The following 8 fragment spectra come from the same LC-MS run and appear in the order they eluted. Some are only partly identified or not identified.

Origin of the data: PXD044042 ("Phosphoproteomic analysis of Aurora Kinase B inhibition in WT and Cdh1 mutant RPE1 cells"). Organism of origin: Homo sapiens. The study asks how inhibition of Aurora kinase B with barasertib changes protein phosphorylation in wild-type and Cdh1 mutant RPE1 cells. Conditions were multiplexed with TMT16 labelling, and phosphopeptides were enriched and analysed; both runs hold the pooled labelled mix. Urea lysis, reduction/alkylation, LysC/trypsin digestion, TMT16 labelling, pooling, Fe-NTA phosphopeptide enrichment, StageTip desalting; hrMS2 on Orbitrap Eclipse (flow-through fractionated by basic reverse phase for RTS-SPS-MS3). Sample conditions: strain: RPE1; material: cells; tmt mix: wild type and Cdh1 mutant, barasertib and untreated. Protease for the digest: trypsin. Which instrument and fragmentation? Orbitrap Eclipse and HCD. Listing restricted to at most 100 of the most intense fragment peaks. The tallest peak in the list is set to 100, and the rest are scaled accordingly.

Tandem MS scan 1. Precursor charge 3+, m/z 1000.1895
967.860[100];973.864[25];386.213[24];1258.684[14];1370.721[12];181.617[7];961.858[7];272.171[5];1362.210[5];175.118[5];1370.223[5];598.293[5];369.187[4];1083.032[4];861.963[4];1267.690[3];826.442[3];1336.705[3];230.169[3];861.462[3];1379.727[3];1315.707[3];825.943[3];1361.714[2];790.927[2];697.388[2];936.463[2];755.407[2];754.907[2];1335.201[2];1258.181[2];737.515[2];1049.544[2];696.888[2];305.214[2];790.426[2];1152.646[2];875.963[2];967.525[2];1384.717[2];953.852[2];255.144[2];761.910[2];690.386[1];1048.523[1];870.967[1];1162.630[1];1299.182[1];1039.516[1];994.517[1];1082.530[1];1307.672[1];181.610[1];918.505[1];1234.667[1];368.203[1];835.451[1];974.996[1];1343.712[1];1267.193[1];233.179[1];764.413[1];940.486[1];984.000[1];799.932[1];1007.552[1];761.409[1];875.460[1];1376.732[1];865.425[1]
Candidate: (tmtpro)-K(tmtpro)S(ph)ESEVEEAAAIIAQRPDNPR
Match confidence: tentative, 60%
Could also be: (tmtpro)-K(tmtpro)SES(ph)EVEEAAAIIAQRPDNPR [speculative, 35%]
These differ only in where the modification sits.
Protein's organism: Homo sapiens
Assigned peaks, taking the likeliest candidate:
386.213  y3
272.171  y2
175.118  y1
598.293  y5
369.187  y3-NH3
861.963  b11-H3PO4++ 13C
861.462  b11-H3PO4++
790.927  b9-H3PO4++ 13C
697.388  y13++ 13C
936.463  y8-NH3
755.407  b8-H3PO4++ 13C
754.907  b8-H3PO4++
1258.181  b18-H3PO4++
737.515  b1
1049.544  y9-NH3
696.888  y13++
305.214  cleaved tag
790.426  b9-H3PO4++
875.963  y16++ 13C
967.525  precursor-H3PO4+++
255.144  y2-NH3
761.910  y14++ 13C
690.386  b7-H3PO4++
1162.630  y10-NH3
1039.516  y19-NH3++
994.517  precursor-NH3+++
1082.530  y20-H3PO4++
368.203  y3-H2O
974.996  y18-NH3++
761.409  y14++
875.460  y16++
865.425  y7-NH3

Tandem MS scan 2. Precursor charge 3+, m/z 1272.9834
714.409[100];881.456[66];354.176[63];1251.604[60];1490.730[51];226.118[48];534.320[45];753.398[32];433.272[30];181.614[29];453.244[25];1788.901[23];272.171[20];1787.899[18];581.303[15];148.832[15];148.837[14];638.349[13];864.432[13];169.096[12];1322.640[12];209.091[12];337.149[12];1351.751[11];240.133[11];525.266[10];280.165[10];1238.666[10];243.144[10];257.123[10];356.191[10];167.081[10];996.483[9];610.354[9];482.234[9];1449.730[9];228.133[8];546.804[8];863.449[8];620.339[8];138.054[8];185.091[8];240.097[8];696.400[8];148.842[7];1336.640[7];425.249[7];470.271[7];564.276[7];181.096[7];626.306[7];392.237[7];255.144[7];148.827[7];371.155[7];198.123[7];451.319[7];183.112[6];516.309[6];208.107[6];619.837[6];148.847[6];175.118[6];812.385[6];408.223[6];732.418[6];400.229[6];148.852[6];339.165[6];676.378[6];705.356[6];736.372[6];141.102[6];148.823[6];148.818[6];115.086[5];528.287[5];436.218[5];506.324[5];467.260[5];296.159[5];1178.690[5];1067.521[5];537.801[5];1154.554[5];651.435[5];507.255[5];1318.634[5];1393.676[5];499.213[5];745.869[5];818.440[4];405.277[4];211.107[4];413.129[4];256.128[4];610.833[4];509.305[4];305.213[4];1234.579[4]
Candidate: (tmtpro)-QTPT(ph)PPTTQLPQQVQPSLPAAPSADQPQQQPR
Match confidence: good, 90%
Could also be: (tmtpro)-QTPTPPT(ph)TQLPQQVQPSLPAAPSADQPQQQPR [speculative, 5%]
These differ only in where the modification sits.
Calculated monoisotopic mass: 3815.9168 Da
Protein's organism: Homo sapiens
Assigned peaks, taking the likeliest candidate:
714.409  b4-H3PO4
881.456  y7
354.176  internal PQQ
1251.604  y11
1490.730  y14
226.118  internal PQ
534.320  b2
753.398  y6
433.272  b1
453.244  internal PQQV
1788.901  y17 13C
272.171  y2
1787.899  y17
581.303  internal PQQVQ
638.349  internal PPTTQL
864.432  y7-NH3
169.096  internal PA
1322.640  y12
1351.751  b10-H3PO4
240.133  internal PAA
525.266  internal PPTTQ
1238.666  b9-H3PO4
257.123  internal QQ
356.191  internal QQV
167.081  internal PS-H2O
996.483  y8
482.234  internal QPQQ
1449.730  b10
228.133  internal QV
185.091  internal PS
1336.640  b9
626.306  y11++
255.144  y2-NH3
371.155  internal PSAD
198.123  internal PQ-CO
516.309  b2-H2O
175.118  y1
812.385  b4
400.229  y3
736.372  y6-NH3
141.102  internal PA-CO
528.287  y4
506.324  a2
467.260  internal QLPQ
296.159  internal PPT
1067.521  y9
1154.554  y10
1318.634  b9-H2O
1393.676  y13
499.213  internal PSADQ
745.869  y14++
405.277  a1
256.128  internal APS
305.213  cleaved tag
1234.579  y11-NH3

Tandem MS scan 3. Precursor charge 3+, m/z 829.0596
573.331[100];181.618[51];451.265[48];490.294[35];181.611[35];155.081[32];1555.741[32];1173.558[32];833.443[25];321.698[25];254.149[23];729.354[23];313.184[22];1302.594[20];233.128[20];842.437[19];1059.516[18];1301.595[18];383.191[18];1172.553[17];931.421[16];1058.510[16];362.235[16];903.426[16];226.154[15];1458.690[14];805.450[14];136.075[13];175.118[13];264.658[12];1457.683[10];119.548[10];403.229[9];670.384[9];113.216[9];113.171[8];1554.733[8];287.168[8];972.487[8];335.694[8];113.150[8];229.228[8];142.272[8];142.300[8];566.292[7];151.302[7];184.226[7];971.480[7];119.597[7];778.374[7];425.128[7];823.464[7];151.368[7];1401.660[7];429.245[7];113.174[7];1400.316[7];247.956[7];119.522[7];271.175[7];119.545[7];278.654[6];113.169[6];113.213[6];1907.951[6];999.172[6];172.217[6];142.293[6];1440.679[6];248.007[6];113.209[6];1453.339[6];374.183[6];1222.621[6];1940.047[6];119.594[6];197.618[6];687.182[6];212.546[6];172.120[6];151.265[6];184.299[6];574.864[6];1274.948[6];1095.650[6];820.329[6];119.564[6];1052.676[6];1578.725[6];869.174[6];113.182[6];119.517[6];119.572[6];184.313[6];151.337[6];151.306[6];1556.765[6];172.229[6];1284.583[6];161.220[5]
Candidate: (tmtpro)-GQT(ph)PYPGVENSEIYDYLR
Match confidence: firm, 99%
Calculated monoisotopic mass: 2484.1535 Da
Protein's organism: Homo sapiens
Assigned peaks:
573.331  b3-H3PO4
451.265  y3
490.294  b2
833.443  b5-H3PO4
254.149  internal PGV
729.354  y5
1302.594  y10 13C
842.437  y6
1059.516  y8 13C
1301.595  y10
383.191  internal PGVE
1172.553  y9
931.421  b5
1058.510  y8
362.235  b1
903.426  a5
1458.690  y12 13C
136.075  imm Y
175.118  y1
1457.683  y12
670.384  b4-H3PO4
1554.733  y13
972.487  y7 13C
566.292  y4
971.480  y7
271.175  y2-NH3

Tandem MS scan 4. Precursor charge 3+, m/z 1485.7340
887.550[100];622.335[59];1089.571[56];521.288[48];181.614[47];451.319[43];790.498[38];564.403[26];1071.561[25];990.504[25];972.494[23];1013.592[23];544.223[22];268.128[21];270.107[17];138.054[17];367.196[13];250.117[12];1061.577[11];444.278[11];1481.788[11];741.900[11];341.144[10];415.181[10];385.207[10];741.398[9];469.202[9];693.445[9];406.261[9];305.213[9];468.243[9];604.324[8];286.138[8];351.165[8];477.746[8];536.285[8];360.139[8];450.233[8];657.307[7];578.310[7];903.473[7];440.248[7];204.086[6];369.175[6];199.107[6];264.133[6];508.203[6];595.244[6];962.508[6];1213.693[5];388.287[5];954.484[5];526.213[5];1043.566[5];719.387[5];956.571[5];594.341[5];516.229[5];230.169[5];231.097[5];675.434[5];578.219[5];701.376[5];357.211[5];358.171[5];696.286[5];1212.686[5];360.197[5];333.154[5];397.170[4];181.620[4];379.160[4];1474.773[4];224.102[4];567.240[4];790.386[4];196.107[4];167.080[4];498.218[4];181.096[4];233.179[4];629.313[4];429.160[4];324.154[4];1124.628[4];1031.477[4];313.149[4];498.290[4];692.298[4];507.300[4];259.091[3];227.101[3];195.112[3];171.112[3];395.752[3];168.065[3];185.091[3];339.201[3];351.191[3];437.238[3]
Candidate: (tmtpro)-TDTPPSSVPTSVISTPSTEEIQSETPGDAQGS(ph)PPELK(tmtpro)
Match confidence: good, 90%
Calculated monoisotopic mass: 4454.1762 Da
Protein's organism: Homo sapiens
Assigned peaks:
887.550  y5
622.335  b3
1089.571  b8
521.288  b2
451.319  y1
790.498  y4
564.403  y2
1071.561  b8-H2O
990.504  b7
972.494  b7-H2O
1013.592  y7-H3PO4
544.223  internal PSTEE
268.128  internal PTS-H2O
270.107  internal PGD
1061.577  a8
444.278  y5++
1481.788  y12-H3PO4
741.900  y12-H3PO4++ 13C
341.144  internal PGDA
415.181  internal PSTE
385.207  internal SVPT
741.398  y12-H3PO4++
469.202  internal PGDAQ
693.445  y3
406.261  b1
305.213  cleaved tag
468.243  internal PPSSV
604.324  b3-H2O
286.138  internal PTS
360.139  internal TEE
657.307  internal PSTEEI
903.473  b6
369.175  internal PPSS
199.107  internal TP
962.508  a7
1213.693  y9-H3PO4 13C
719.387  b4
956.571  y6-H3PO4
594.341  a3
231.097  internal TE
675.434  y3-H2O
701.376  b4-H2O
1212.686  y9-H3PO4
790.386  y12++
167.080  internal PS-H2O
181.096  internal TP-H2O
324.154  internal PPE
498.290  internal PTSVI
507.300  y7-H3PO4++
259.091  internal EE
227.101  internal PE
195.112  internal PP
171.112  internal TP-CO
395.752  y4++
185.091  internal PS
437.238  internal PPEL

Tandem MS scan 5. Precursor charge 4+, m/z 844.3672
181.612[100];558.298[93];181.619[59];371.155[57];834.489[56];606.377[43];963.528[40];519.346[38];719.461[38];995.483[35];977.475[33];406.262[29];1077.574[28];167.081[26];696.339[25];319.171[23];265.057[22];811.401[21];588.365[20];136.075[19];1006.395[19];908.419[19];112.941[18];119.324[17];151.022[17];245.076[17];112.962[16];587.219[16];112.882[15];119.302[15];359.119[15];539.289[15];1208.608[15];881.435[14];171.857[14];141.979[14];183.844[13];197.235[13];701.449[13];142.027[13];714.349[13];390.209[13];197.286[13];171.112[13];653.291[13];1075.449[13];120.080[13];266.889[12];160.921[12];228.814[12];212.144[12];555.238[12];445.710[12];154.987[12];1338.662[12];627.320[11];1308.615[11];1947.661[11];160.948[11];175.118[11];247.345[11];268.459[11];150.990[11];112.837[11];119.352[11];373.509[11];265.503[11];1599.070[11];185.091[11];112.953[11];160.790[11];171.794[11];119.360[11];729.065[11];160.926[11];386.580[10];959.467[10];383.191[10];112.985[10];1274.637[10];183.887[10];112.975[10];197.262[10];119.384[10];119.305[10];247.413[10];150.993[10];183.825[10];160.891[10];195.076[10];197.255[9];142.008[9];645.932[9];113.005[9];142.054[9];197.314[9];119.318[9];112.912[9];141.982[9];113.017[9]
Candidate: (tmtpro)-TISIDENMEPSPTGDFYPS(ph)PSS(ph)PAAGSR
Match confidence: fair, 65%
Could also be: (tmtpro)-TISIDENMEPS(ph)PTGDFYPSPSS(ph)PAAGSR [speculative, 15%]; (tmtpro)-TISIDENMEPSPTGDFY(ph)PSPSS(ph)PAAGSR [speculative, 5%]
These differ only in where the modification sits.
Protein's organism: Homo sapiens
Assigned peaks, taking the likeliest candidate:
558.298  y6
371.155  internal PTGD
834.489  b5
606.377  b3
963.528  b6
519.346  b2
719.461  b4
406.262  b1
1077.574  b7
319.171  y3
811.401  y9-H3PO4
588.365  b3-H2O
136.075  imm Y
587.219  y11++
359.119  internal DEN
1208.608  b8
701.449  b4-H2O
714.349  y8-H3PO4
390.209  y4
1075.449  y11-H3PO4
120.080  imm F
555.238  internal PSPTGD
627.320  y7-H3PO4
175.118  y1
383.191  internal PSPT

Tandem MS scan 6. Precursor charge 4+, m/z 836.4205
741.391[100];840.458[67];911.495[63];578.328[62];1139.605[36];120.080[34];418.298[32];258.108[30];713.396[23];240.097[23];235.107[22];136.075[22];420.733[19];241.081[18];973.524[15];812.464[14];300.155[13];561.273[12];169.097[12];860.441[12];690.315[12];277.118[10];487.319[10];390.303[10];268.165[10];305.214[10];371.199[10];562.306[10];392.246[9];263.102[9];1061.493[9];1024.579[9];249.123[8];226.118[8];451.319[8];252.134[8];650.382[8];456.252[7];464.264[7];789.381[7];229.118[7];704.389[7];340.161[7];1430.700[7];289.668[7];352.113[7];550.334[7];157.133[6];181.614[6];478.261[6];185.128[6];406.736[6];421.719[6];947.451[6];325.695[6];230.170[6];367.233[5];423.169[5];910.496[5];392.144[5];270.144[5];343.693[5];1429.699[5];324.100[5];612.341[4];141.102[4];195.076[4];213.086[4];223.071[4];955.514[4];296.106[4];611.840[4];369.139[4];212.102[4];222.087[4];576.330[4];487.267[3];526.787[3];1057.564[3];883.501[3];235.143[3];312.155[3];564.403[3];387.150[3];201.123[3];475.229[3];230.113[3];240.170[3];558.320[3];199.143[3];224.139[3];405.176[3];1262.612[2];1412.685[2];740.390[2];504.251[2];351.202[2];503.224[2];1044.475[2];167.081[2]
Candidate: (tmtpro)-SPSQS(ph)SLPAVVVETFPATVNGTVEGGSGAGR
Match confidence: tentative, 55%
Could also be: (tmtpro)-SPSQSS(ph)LPAVVVETFPATVNGTVEGGSGAGR [speculative, 35%]
These differ only in where the modification sits.
Protein's organism: Homo sapiens
Assigned peaks, taking the likeliest candidate:
120.080  imm F
973.524  b7-H3PO4
561.273  y7
860.441  b6-H3PO4
690.315  y8
305.214  cleaved tag
392.246  b1
1061.493  y12
789.381  y9
704.389  b4
1430.700  y16 13C
947.451  y11
1429.699  y16
576.330  b3
558.320  b3-H2O
1412.685  y16-NH3
504.251  y6
1044.475  y12-NH3

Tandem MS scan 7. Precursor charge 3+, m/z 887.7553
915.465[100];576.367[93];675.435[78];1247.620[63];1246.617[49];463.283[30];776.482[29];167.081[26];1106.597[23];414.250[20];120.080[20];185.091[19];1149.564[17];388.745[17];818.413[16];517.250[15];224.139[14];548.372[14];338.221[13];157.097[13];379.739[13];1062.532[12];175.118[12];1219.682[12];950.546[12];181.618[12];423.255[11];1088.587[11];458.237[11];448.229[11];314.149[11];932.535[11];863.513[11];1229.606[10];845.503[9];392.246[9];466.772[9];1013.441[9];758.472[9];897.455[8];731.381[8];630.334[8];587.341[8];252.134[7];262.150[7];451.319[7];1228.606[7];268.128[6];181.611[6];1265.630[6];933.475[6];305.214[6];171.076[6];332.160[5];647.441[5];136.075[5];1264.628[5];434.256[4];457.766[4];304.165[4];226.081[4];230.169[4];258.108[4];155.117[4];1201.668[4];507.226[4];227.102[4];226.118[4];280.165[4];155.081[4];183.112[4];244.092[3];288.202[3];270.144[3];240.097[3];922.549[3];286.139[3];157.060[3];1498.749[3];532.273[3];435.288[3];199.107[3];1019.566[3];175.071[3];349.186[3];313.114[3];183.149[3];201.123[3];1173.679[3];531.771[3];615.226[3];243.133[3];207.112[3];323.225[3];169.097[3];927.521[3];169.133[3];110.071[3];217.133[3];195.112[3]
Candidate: (tmtpro)-SALVTSSSS(ph)LPSFPSTLS(ph)WSR
Match confidence: tentative, 40%
Could also be: (tmtpro)-SALVTSSS(ph)SLPSFPSTLS(ph)WSR [speculative, 35%]; (tmtpro)-SALVTSS(ph)SSLPSFPSTLS(ph)WSR [speculative, 15%]; (tmtpro)-SALVTS(ph)SSSLPSFPSTLS(ph)WSR [speculative, 5%]
These differ only in where the modification sits.
Protein's organism: Homo sapiens
Assigned peaks, taking the likeliest candidate:
915.465  y8-H3PO4
576.367  b3
675.435  b4
1247.620  y11-H3PO4 13C
1246.617  y11-H3PO4
463.283  b2
776.482  b5
167.081  internal PS-H2O
1106.597  b9-H3PO4
120.080  imm F
185.091  internal PS
1149.564  y10-H3PO4
818.413  y7-H3PO4
517.250  y4-H3PO4
548.372  a3
157.097  internal PS-CO
1062.532  y9-H3PO4
175.118  y1
1219.682  b10-H3PO4
950.546  b7
458.237  y8-H3PO4++
448.229  y3
314.149  internal PSF-H2O
932.535  b7-H2O
863.513  b6
845.503  b6-H2O
392.246  b1
1013.441  y8
758.472  b5-H2O
731.381  y6-H3PO4
630.334  y5-H3PO4
262.150  y2
268.128  internal PST-H2O
305.214  cleaved tag
332.160  internal PSF
647.441  a4
507.226  y8++
183.112  internal VT-H2O
922.549  a7
286.139  internal PST
157.060  internal SS-H2O
532.273  y9-H3PO4++ 13C
435.288  a2
1019.566  b8-H2O
175.071  internal SS
201.123  internal VT
531.771  y9-H3PO4++
615.226  y4

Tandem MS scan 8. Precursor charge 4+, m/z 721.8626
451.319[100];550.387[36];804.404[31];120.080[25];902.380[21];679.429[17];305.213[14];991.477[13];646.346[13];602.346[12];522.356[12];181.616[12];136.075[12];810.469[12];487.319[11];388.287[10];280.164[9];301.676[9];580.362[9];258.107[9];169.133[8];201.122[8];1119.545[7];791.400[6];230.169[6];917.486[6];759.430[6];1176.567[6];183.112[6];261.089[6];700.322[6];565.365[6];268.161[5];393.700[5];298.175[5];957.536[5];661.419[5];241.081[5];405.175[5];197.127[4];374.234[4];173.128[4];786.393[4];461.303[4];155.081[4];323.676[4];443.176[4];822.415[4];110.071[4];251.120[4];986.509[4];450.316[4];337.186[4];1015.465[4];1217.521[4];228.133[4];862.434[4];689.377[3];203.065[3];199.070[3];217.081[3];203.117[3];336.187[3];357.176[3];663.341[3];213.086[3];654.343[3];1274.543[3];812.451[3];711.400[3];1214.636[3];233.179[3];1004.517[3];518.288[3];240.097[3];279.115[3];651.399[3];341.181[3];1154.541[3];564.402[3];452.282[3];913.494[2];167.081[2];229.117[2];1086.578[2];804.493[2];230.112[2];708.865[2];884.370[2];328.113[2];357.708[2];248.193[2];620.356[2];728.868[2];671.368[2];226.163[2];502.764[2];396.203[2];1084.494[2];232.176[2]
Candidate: (tmtpro)-S(ph)LDSDLSDGPVTVQEFMEVK(tmtpro)
Match confidence: firm, 99%
Calculated monoisotopic mass: 2883.4110 Da
Protein's organism: Homo sapiens
Assigned peaks:
451.319  y1
550.387  y2
804.404  b5-H3PO4
120.080  imm F
902.380  b5
679.429  y3
305.213  cleaved tag
602.346  b3-H3PO4
810.469  y4
487.319  b2-H3PO4
280.164  internal PVT-H2O
258.107  internal QE
169.133  internal PV-CO
201.122  internal LS
1119.545  b8-H3PO4
917.486  b6-H3PO4
1176.567  b9-H3PO4
183.112  internal LS-H2O
261.089  internal ME
700.322  b3
298.175  internal PVT
957.536  y5
661.419  y3-H2O
405.175  internal QEF
197.127  internal PV
173.128  internal LS-CO
155.081  internal GP
251.120  internal FM-CO
1015.465  b6
1217.521  b8
228.133  internal VQ
689.377  b4-H3PO4
203.065  internal DS
357.176  internal VQE
654.343  internal PVTVQE
1274.543  b9
1214.636  y7
1004.517  b7-H3PO4
240.097  internal QE-H2O
279.115  internal FM
229.117  internal LD
1086.578  y6
230.112  internal QE-CO
884.370  b5-H2O
226.163  y1++
1084.494  b7-H2O